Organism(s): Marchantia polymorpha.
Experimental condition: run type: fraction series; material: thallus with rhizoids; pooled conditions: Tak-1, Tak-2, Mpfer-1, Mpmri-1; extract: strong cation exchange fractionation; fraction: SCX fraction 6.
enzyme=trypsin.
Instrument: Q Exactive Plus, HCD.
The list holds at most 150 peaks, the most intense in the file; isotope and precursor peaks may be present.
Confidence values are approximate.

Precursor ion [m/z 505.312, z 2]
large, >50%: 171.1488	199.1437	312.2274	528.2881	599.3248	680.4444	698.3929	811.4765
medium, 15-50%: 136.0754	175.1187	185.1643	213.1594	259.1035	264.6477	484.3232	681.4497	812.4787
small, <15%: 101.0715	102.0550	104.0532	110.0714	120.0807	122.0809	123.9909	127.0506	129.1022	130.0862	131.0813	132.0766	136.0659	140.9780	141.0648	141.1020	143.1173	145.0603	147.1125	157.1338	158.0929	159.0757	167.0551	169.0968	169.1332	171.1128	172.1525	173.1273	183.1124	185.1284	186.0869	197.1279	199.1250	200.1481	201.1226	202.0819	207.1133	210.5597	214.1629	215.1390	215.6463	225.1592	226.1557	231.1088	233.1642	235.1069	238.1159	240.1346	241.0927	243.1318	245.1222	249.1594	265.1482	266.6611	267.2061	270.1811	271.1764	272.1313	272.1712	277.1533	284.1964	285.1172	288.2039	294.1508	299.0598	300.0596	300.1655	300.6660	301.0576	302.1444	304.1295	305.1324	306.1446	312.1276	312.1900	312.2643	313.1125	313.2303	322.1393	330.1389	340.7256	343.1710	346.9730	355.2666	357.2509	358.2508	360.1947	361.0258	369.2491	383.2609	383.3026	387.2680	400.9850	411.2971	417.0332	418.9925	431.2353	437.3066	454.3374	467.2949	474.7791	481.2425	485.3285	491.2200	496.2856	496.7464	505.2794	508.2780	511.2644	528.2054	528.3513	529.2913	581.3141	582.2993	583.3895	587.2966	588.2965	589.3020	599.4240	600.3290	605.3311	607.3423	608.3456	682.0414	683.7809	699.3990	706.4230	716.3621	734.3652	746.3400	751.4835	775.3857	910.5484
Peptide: VVLVAPAANR
ID confidence: high
Modifications: none
Monoisotopic mass: 1008.6080 Da
Share of listed intensity explained: 60%
Assignments: 141.10 is int AP-CO, 143.12 is int VA-CO, 158.09 is y(1)-NH3, 169.10 is int AP, 171.11 is int VA, 171.15 is a(2), 172.15 is a(2) iso1, 175.12 is y(1), 185.16 is int VL-CO, 186.09 is int AN, 199.14 is b(2), 200.15 is b(2) iso1, 213.16 is int VL, 214.16 is int VL iso1, 240.13 is int APA, 264.65 is y(5)^2, 265.15 is y(5)^2 iso1, 272.13 is y(2)-NH3, 284.20 is int LVA, 300.17 is y(6)^2, 300.67 is y(6)^2 iso1, 312.23 is b(3), 313.23 is b(3) iso1, 343.17 is y(3)-NH3, 360.19 is y(3), 383.30 is a(4), 411.30 is b(4), 431.24 is y(4), 511.26 is y(5)-NH3, 528.29 is y(5), 529.29 is y(5) iso1, 582.30 is y(6)-NH3, 599.32 is y(6), 600.33 is y(6) iso1, 698.39 is y(7), 699.40 is y(7) iso1, 811.48 is y(8), 812.48 is y(8) iso1, 910.55 is y(9)
Probable second peptide in the scan: GSNAPVPVIR/2 at m/z 505.29, with 145.06 is b(2), 259.10 is b(3), 288.20 is y(2), 330.14 is b(4), 387.27 is y(3), 484.32 is y(4), 583.39 is y(5), 680.44 is y(6), 751.48 is y(7)